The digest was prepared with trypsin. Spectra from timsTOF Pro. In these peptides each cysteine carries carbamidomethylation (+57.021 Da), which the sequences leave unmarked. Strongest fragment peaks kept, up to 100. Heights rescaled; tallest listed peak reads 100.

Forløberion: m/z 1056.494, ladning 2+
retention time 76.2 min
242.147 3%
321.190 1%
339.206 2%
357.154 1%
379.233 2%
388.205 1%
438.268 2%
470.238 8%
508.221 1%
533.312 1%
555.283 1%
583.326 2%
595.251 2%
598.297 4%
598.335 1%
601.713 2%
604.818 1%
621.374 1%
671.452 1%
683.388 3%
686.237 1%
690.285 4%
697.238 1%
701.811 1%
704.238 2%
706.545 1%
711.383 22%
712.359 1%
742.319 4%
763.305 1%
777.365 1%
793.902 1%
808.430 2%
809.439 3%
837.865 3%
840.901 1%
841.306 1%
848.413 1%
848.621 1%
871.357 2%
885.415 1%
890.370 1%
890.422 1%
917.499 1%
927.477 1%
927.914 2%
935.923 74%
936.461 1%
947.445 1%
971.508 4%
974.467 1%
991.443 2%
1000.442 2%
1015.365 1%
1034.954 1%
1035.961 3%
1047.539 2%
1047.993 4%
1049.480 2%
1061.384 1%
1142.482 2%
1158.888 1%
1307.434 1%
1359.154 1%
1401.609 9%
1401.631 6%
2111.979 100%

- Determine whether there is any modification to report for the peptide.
  Modifications to report: none.

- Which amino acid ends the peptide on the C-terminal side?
  R, that is, arginine.

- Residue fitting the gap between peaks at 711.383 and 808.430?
  With a residue mass of 97.053, proline (P) matches the gap of 97.047.

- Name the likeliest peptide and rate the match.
  IQPVCLPYGNVEFSSDMR
Conf.: 99%

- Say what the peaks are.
  242.15 -> b2, 321.19 -> b3-H2O, 339.21 -> b3, 438.27 -> b4, 470.24 -> internal PVCL, 508.22 -> y4, 595.25 -> y5, 598.30 -> b5, 683.39 -> a6, 711.38 -> b6, 742.32 -> y6, 808.43 -> b7, 837.87 -> y14++, 871.36 -> y7, 935.92 -> y16++, 971.51 -> b8, 991.44 -> y17-NH3++, 1047.99 -> precursor-NH3++, 1401.61 -> y12, 2111.98 -> precursor

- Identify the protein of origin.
  Serine protease 33 (zgc:92313, A0A6P6L376, Carassius auratus), residues 140 to 157.

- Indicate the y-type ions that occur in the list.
  y4, y5, y6, y7, y12, y14 and y16.

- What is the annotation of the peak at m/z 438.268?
  It is b4 at m/z 438.268: the first 4 residues (IQPV), charge 1+.